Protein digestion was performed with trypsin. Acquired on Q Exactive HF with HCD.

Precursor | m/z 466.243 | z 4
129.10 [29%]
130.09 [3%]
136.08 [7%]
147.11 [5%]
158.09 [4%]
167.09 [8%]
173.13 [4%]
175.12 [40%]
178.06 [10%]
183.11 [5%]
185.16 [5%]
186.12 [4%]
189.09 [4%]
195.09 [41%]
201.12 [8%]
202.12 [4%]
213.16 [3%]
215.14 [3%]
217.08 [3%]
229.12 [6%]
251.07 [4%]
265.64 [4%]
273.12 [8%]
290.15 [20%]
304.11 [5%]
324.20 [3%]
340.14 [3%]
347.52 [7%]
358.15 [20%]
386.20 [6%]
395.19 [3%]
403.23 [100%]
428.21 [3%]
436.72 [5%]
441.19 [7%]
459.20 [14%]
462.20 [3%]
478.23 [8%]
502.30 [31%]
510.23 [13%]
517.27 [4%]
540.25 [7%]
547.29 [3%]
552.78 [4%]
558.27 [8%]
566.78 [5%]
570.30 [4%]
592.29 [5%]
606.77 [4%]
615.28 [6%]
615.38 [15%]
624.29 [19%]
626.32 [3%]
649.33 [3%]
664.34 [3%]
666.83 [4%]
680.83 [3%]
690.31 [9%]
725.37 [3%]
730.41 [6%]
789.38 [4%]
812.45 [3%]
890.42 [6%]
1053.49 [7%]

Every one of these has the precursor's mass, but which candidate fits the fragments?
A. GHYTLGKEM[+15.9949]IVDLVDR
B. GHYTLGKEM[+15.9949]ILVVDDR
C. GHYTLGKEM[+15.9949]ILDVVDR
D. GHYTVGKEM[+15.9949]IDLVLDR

Result: D, GHYTVGKEM[+15.9949]IDLVLDR. Matching b and y ions: 7 for A, 5 for B, 5 for C and 17 for D.

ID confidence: 0.99
Fragment annotation:
imm(Y)	136.08
y1-NH3	158.09
a2	167.09
internal TV-CO	173.13
y1	175.12
internal TV-H2O	183.11
internal LV-CO	185.16
internal GK	186.12
b2	195.09
internal TV	201.12
y3^2	202.12
internal LV	213.16
internal ID	229.12
y2-NH3	273.12
y2	290.15
b3-H2O	340.14
b3	358.15
y3-NH3	386.20
y3	403.23
b8^2	436.72
b4-H2O	441.19
b4	459.20
internal GKEM[+15.9949]	462.20
y4	502.30
b9^2	510.23
b5-H2O	540.25
b5	558.27
b10^2	566.78
b6	615.28
y5	615.38
b11^2	624.29
b12^2	680.83
b7-H2O	725.37
y6	730.41